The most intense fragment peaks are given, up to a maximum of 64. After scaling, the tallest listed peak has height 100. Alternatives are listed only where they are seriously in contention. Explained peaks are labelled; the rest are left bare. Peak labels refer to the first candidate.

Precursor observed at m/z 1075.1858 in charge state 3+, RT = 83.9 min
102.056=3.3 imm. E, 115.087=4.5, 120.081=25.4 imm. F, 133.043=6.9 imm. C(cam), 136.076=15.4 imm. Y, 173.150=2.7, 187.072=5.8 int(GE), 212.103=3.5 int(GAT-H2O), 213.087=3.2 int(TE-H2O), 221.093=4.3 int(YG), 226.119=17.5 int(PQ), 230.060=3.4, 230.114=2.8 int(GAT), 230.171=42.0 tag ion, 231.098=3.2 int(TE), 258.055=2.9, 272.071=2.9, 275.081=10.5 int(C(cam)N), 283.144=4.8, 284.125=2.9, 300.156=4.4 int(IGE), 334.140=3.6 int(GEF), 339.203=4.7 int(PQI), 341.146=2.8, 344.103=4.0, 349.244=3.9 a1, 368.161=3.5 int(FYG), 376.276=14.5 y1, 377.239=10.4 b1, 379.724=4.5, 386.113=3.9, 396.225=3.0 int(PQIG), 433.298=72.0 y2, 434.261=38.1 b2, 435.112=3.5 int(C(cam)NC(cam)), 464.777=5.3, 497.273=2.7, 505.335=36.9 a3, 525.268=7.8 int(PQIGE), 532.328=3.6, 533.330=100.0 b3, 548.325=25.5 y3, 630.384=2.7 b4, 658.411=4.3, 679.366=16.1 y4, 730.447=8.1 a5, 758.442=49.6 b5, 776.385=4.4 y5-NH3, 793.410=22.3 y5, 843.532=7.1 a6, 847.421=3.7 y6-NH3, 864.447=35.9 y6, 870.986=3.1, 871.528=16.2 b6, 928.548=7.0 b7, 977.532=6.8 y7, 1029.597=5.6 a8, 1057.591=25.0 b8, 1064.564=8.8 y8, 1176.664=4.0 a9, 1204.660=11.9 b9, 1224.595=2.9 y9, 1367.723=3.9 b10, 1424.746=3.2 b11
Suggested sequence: (tmt)-FGVPQIGEFYGATEC(cam)NC(cam)SIANMDGK(tmt)
How sure: confident, 99%
Modified residues: a TMT 6/10/11-plex tag on the N-terminus, carbamidomethylation on C15, carbamidomethylation on C17 and a TMT 6/10/11-plex tag on K25
Formula: C134[13C]8H217N33[15N]2O44S3
Monoisotopic mass: 3222.5190 Da
Precursor mass error: +5.1 ppm
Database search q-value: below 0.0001
From protein: Long-chain fatty acid transport protein 1 (Slc27a1, Q60714)
Residues: 378-402
Species: Mus musculus
Residues the ladder does not order: A12-N16

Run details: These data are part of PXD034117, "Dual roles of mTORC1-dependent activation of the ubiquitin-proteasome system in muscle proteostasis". Source organism: Mus musculus. Sample conditions: material: skeletal muscle. Digestion of the proteins employed trypsin. MS/MS acquired on Q Exactive HF.